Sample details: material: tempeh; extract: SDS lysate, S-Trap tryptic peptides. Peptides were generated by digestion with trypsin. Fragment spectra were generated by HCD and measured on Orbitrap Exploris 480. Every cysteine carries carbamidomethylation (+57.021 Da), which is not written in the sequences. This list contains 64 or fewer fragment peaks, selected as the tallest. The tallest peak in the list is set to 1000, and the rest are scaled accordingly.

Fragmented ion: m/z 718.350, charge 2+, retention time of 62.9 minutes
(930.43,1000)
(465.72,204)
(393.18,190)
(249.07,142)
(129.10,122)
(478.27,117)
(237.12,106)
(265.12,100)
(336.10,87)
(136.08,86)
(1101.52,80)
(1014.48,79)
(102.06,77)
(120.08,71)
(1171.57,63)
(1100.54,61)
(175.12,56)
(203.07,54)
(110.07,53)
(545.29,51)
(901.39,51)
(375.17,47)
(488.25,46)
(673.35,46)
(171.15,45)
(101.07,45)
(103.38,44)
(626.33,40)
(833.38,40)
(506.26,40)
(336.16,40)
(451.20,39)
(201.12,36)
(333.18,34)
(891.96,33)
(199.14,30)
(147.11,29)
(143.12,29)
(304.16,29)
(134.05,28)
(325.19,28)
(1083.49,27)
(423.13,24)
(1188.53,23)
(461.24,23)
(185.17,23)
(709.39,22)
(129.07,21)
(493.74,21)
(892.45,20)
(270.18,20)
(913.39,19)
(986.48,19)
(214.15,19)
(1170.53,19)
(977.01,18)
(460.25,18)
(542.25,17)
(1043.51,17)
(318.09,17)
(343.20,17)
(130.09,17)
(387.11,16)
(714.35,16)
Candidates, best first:
  TYAGIPCGAPLCR (99%)
Modifications: only the fixed ones | Elemental formula: C61H98N18O18S2 | Matched intensity: 59% | Backbone bonds with an ion: 8 of 12
Fragment assignments:
(930.43,1000) y8
(465.72,204) y8++
(393.18,190) b4
(249.07,142) ?
(129.10,122) ?
(478.27,117) a5
(237.12,106) a2
(265.12,100) b2
(336.10,87) ?
(136.08,86) immonium Y
(1101.52,80) ?
(1014.48,79) ?
(102.06,77) ?
(120.08,71) ?
(1171.57,63) y11
(1100.54,61) y10
(175.12,56) y1
(203.07,54) ?
(110.07,53) ?
(545.29,51) y4
(901.39,51) ?
(375.17,47) b4-H2O
(488.25,46) b5-H2O
(673.35,46) y6
(171.15,45) ?
(101.07,45) int(AG-CO)
(103.38,44) ?
(626.33,40) ?
(833.38,40) y7
(506.26,40) b5
(336.16,40) b3
(451.20,39) ?
(201.12,36) ?
(333.18,34) ?
(891.96,33) ?
(199.14,30) ?
(147.11,29) ?
(143.12,29) ?
(304.16,29) ?
(134.05,28) ?
(325.19,28) ?
(1083.49,27) ?
(423.13,24) ?
(1188.53,23) ?
(461.24,23) ?
(185.17,23) ?
(709.39,22) ?
(129.07,21) int(AG)
(493.74,21) ?
(892.45,20) ?
(270.18,20) ?
(913.39,19) y8-NH3
(986.48,19) ?
(214.15,19) ?
(1170.53,19) ?
(977.01,18) ?
(460.25,18) ?
(542.25,17) ?
(1043.51,17) y9
(318.09,17) ?
(343.20,17) ?
(130.09,17) ?
(387.11,16) ?
(714.35,16) ?